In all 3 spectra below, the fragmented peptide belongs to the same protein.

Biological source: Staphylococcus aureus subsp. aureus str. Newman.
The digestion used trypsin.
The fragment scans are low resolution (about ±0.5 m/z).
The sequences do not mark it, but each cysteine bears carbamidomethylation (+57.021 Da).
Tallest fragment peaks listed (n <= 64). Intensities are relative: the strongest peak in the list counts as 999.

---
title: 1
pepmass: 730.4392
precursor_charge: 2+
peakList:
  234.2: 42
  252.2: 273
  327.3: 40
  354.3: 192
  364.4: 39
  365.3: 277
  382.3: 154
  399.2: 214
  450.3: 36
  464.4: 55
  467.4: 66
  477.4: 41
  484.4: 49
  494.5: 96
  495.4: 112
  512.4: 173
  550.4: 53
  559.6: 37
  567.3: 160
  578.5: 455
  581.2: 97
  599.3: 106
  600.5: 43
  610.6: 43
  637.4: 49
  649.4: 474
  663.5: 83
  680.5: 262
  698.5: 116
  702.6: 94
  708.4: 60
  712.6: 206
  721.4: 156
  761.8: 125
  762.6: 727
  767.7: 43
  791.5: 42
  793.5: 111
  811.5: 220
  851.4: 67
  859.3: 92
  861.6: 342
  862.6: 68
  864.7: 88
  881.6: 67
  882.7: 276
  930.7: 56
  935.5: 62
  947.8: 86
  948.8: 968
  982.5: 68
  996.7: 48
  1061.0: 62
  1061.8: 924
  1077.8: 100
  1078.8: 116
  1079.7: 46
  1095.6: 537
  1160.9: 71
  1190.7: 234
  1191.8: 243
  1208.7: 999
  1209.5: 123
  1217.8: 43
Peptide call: GGQGVISVIANVIPK[Label:13C(6)15N(2)]
Est. probability: 0.99
Fragment matches: 252.2 y_2, 365.3 y_3, 464.4 y_4, 578.5 y_5, 649.4 y_6, 762.6 y_7, 861.6 y_8, 948.8 y_9, 1061.8 y_10, 1160.9 y_11, 1217.8 y_12, 399.2 b_5, 512.4 b_6, 599.3 b_7, 698.5 b_8, 811.5 b_9, 882.7 b_10, 996.7 b_11, 1095.6 b_12, 1208.7 b_13, 234.2 y_2-18, 930.7 y_9-18, 382.3 b_5-17, 494.5 b_6-18, 495.4 b_6-17, 680.5 b_8-18, 793.5 b_9-18, 864.7 b_10-18, 1077.8 b_12-18, 1078.8 b_12-17, 1190.7 b_13-18, 1191.8 b_13-17, 484.4 a_6, 581.2 y_11^2 or b_7-18, 721.4 precursor-18^2, 600.5 b_7 M+1, 862.6 y_8 M+1, 1079.7 b_12-17 M+1, 1209.5 b_13 M+1

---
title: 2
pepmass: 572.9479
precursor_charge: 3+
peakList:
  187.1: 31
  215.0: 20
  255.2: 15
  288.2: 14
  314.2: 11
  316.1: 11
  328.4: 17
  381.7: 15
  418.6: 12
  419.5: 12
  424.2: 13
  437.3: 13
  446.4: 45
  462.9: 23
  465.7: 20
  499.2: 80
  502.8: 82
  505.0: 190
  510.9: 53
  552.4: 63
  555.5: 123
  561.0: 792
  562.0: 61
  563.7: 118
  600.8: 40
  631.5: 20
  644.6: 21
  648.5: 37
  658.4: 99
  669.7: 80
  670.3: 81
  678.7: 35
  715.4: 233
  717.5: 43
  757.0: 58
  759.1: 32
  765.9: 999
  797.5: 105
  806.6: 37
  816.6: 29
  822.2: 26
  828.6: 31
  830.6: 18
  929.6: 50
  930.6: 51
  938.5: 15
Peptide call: DATNDFEYLEEVK[Label:13C(6)15N(2)]K[Label:13C(6)15N(2)]
Est. probability: 0.99
Fragment matches: 648.5 y_5, 462.9 y_7^2, 600.8 y_9^2, 658.4 y_10^2, 715.4 y_11^2, 765.9 y_12^2, 187.1 b_2, 757.0 y_12-18^2, 505.0 y_12-18^3, 499.2 b_5-18

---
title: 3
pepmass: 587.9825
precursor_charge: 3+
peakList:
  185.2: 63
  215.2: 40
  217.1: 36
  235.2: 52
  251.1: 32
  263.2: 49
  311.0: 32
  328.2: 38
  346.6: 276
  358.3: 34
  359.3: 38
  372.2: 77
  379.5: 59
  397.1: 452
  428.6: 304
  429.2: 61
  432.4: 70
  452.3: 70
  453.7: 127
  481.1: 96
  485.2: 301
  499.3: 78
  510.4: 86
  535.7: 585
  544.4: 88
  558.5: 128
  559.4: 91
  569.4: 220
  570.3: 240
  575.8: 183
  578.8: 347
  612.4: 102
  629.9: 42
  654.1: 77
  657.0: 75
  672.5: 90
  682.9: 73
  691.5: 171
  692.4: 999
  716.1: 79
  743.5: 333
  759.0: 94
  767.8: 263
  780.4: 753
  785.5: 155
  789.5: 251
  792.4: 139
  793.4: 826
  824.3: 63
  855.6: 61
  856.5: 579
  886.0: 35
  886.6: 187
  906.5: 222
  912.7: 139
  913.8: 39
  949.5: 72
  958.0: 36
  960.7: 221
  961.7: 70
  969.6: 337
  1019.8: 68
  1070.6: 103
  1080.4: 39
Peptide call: ALGADAIMLITPYYNK[Label:13C(6)15N(2)]
Est. probability: 0.99
Fragment matches: 432.4 y_3, 692.4 y_5, 793.4 y_6, 906.5 y_7, 1019.8 y_8, 510.4 y_8^2, 789.5 y_14^2, 185.2 b_2, 499.3 b_6, 612.4 b_7, 743.5 b_8, 372.2 b_8^2, 856.5 b_9, 428.6 b_9^2, 969.6 b_10, 485.2 b_10^2, 1070.6 b_11, 535.7 b_11^2, 657.0 b_13-18^2

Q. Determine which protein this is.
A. 4-hydroxy-tetrahydrodipicolinate synthase (dapA, A6QGU6).

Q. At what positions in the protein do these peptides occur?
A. ALGADAIMLITPYYNK (96-111), DATNDFEYLEEVKK (164-177), GGQGVISVIANVIPK (201-215).

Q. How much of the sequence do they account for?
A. The peptides cover 45 of the 295 residues, i.e. 15%.